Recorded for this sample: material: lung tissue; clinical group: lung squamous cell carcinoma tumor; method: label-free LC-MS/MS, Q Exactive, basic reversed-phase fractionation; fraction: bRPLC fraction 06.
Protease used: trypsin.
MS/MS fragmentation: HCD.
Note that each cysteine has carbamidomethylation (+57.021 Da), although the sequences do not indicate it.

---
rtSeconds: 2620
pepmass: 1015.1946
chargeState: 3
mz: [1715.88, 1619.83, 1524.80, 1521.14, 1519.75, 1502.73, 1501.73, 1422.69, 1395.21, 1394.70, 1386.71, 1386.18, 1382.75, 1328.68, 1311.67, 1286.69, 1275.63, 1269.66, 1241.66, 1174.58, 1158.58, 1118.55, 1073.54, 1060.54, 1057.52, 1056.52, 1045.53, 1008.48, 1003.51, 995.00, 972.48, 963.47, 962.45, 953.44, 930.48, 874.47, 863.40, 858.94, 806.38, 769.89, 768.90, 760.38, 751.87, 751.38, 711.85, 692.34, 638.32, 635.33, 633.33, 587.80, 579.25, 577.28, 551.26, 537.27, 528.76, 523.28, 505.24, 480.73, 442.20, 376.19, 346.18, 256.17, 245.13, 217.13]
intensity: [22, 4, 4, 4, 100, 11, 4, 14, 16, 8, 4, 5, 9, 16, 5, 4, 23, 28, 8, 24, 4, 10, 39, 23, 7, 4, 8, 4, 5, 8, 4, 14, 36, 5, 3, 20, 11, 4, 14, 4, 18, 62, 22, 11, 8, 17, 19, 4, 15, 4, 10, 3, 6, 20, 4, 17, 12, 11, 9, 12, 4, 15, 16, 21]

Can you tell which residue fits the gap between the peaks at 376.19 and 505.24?
The spacing of 129.05 matches glutamate (E), whose residue mass is 129.04.

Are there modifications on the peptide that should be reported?
Yes, the peptide bears carbamylation on the N-terminus.

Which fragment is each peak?
ion	m/z
y3	376.19
y4	505.24
y5	633.33
y7	874.47
y8	1003.51
y9	1060.54
y10	1174.58
y10^2	587.80
y11	1275.63
y11^2	638.32
y12	1422.69
y12^2	711.85
y13	1519.75
y13^2	760.38
y15	1715.88
y25^2	1394.70
b2	256.17
b10	1118.55
b12	1328.68
b14	1524.80
y2-NH3	245.13
y13-H2O	1501.73
y13-NH3	1502.73
y13-H2O^2	751.38
y13-NH3^2	751.87
y25-NH3^2	1386.18
b8-NH3	930.48
b12-NH3	1311.67
int(PFT)	346.18
int(PSQEH)	579.25
int(PSQEHL)	692.34
y25^2+i	1395.21

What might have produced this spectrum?
[Carbamyl]-VIPSQEHLNGPLPVPFTNGEIQKENSR, 99%

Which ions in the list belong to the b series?
b2, b10, b12 and b14.

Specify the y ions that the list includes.
y3, y4, y5, y7, y8, y9, y10, y11, y12, y13, y15 and y25.

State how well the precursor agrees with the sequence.
The calculated m/z is 1015.1914, so the error is +3.2 ppm.

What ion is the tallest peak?
For m/z 1519.75, the assignment is y13: the last 13 residues (PFTNGEIQKENSR), charge 1+.